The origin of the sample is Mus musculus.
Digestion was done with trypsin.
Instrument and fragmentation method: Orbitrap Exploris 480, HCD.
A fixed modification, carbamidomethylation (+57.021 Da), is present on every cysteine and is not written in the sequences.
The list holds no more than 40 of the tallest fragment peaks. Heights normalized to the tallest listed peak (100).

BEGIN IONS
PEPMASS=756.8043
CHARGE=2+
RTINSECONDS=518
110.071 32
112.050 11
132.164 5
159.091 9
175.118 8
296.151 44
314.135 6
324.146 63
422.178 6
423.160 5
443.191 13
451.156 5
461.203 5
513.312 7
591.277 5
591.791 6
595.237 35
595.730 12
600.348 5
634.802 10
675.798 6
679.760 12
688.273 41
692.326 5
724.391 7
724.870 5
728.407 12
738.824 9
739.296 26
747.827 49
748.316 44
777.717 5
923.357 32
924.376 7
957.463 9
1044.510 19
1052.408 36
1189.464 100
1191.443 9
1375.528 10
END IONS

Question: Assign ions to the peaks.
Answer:
immonium H: 110.071
immonium W: 159.091
y1+: 175.118
a2+: 296.151
b2+: 324.146
y3+: 422.178
b3-H2O+: 443.191
b3+: 461.203
y9++: 595.237
y10-NH3++: 679.760
y10++: 688.273
y7+: 923.357
y8+: 1052.408
y9+: 1189.464
y10+: 1375.528

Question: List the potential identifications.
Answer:
1. HWHEGCFHCSR | high

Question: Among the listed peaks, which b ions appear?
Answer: b2 and b3.

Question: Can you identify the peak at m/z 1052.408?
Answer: m/z 1052.408 is due to y8+, that is, the last 8 residues (EGCFHCSR), charge 1+.